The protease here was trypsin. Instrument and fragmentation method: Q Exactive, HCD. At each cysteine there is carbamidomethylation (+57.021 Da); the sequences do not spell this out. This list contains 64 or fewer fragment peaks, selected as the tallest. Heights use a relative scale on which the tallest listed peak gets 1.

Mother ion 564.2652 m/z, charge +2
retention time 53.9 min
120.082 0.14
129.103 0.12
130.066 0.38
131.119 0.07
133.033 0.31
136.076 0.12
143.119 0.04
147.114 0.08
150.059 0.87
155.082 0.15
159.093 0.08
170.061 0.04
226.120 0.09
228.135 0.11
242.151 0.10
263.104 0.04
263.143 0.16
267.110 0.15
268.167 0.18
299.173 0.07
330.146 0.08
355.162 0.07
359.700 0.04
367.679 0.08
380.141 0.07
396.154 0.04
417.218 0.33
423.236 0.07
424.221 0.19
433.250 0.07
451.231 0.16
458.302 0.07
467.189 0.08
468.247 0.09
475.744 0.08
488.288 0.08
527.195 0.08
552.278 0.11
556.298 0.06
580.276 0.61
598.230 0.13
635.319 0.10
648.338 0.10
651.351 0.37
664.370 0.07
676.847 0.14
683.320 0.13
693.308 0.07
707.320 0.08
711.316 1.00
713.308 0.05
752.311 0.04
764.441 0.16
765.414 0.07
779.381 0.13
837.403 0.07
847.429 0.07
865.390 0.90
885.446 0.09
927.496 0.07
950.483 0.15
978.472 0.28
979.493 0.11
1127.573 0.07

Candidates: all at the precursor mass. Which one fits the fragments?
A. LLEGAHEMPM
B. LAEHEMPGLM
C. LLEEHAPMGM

LAEHEMPGLM, choice B.

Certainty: 0.99
Matched peaks: y1 (150.059), y2 (263.143), y4 (417.218), b4 (451.231), b5 (580.276), b6 (711.316), b8 (865.390), b9 (978.472), b6-H2O (693.308), a4 (423.236), a5 (552.278), a6 (683.320), a9 (950.483), internal PG (155.082), internal EH (267.110), internal PGL (268.167), internal EHE (396.154), internal AEHE (467.189), internal EHEM (527.195)